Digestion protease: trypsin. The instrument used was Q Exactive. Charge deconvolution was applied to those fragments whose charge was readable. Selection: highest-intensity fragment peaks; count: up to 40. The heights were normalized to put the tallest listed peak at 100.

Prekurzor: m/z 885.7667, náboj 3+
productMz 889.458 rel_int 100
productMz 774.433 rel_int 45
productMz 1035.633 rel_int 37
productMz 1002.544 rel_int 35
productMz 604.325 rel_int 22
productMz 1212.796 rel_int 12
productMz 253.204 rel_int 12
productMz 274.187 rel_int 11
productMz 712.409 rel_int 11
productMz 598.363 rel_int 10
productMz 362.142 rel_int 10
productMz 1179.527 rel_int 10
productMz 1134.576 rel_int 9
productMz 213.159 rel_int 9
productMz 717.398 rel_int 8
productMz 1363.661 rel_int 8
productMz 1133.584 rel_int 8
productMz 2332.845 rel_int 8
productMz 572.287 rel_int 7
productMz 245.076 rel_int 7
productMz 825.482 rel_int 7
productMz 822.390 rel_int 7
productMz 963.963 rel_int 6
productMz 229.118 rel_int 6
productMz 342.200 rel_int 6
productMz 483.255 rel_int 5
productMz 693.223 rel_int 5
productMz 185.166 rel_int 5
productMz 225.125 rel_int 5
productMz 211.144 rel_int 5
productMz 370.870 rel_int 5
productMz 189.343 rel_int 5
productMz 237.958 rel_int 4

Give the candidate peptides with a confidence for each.
LVEDTYTLDEITEMLDGLC[Carbamidomethyl]AVVR, high, 99%

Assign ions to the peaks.
a(2) (185.166), b(2) (213.159), internal-VE (229.118), internal-ED (245.076), y(2) (274.187), b(3) (342.200), y(5) (604.325), y(6) (717.398), y(7) (774.433), b(7) (822.390), y(8) (889.458), y(9) (1002.544), y(10) (1133.584), b(10) (1179.527), y(12) (1363.661)

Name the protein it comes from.
Leucine zipper transcription factor-like protein 1 (NEMVEDRAFT_v1g91032, A7RRK9), residues 42 to 64.

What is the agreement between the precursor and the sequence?
Computed m/z 885.7679, giving -1.4 ppm error.

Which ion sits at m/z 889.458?
It is y(8) at m/z 889.458: the last 8 residues (DGLCAVVR), charge 1+.

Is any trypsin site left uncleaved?
No missed cleavages.